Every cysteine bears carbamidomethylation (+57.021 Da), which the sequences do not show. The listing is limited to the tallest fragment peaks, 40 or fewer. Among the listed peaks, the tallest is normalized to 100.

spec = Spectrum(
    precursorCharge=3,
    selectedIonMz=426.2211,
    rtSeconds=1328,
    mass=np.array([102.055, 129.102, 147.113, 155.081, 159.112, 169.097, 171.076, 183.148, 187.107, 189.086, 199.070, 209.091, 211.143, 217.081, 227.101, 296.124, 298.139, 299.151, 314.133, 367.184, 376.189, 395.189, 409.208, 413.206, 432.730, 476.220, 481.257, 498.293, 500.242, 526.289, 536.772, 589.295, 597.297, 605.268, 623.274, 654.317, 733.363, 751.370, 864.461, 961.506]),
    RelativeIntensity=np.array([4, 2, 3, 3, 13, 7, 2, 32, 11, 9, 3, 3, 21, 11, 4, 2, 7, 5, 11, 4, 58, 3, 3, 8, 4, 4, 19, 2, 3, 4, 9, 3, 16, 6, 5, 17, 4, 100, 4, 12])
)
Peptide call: VSEPLPGPSHEK, near certain, 99%
Modifications: none; Molecular formula: C56H89N15O19; Precursor error: -3.5 ppm; Intensity explained: 97%; Backbone bonds with an ion: 9 of 11
Assigned peaks: y1 = 147.113 | y4 = 500.242 | y5 = 597.297 | y5++ = 299.151 | y6 = 654.317 | y7 = 751.370 | y7++ = 376.189 | y8++ = 432.730 | y9 = 961.506 | y9++ = 481.257 | y11++ = 589.295 | b2 = 187.107 | b4 = 413.206 | b5 = 526.289 | y1-H2O = 129.102 | y7-H2O = 733.363 | y7-H2O++ = 367.184 | y10-H2O++ = 536.772 | b2-H2O = 169.097 | b3-H2O = 298.139 | b4-H2O = 395.189 | a2 = 159.112 | a5 = 498.293 | internal-PG = 155.081 | internal-PL-CO = 183.148 | internal-SE-CO = 189.086 | internal-SE-H2O = 199.070 | internal-EP-H2O = 209.091 | internal-PL = 211.143 | internal-SE = 217.081 | internal-EP = 227.101 | internal-SEP-H2O = 296.124 | internal-SEP = 314.133 | internal-PGPSH = 476.220 | internal-PGPSHE = 605.268 | imm(E) = 102.055

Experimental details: Experimental condition: run type: standard. Fragmentation was carried out by HCD. Sample: chemically synthesised peptides.